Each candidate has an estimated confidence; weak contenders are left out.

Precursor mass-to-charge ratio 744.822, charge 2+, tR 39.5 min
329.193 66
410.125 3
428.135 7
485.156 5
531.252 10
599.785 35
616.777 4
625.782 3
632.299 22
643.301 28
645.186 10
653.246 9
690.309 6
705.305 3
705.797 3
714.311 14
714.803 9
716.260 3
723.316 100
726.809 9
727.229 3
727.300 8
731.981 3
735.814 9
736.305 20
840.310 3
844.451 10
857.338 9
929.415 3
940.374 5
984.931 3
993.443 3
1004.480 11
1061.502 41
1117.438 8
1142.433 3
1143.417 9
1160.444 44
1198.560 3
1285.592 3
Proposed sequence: [+43.0058]-C[+57.0215]SHGC[+57.0215]VLTSDGPR, 90%
Elemental formula: C57H93N21O22S2; Calculated monoisotopic mass: 1487.6245 Da; From protein: Pro-epidermal growth factor (Egf, P01132); Protein positions: 414-426
Fragment annotation:
329.193 → y3 +GPR
531.252 → y5 +SD
632.299 → y6 +T
844.451 → y8 +VL
1004.480 → y9 +C[+57.0215]
1061.502 → y10 +G
1198.560 → y11 +H
599.785 → y11++
1285.592 → y12 +S
643.301 → y12++
428.135 → b3 +[+43.0058]-C[+57.0215]SH
485.156 → b4 +G
645.186 → b5 +C[+57.0215]
857.338 → b7 +VL
1160.444 → b10 +TSD
410.125 → b3-H2O
940.374 → b8-H2O
1142.433 → b10-H2O
735.814 → precursor-H2O++
736.305 → precursor-NH3++

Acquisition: The material is from Mus musculus. Conditions of this sample: genotype: humanized sickle cell disease (Townes); material: urinary exosomes. Proteins were cut into peptides with trypsin. These are CID spectra acquired on LTQ Orbitrap.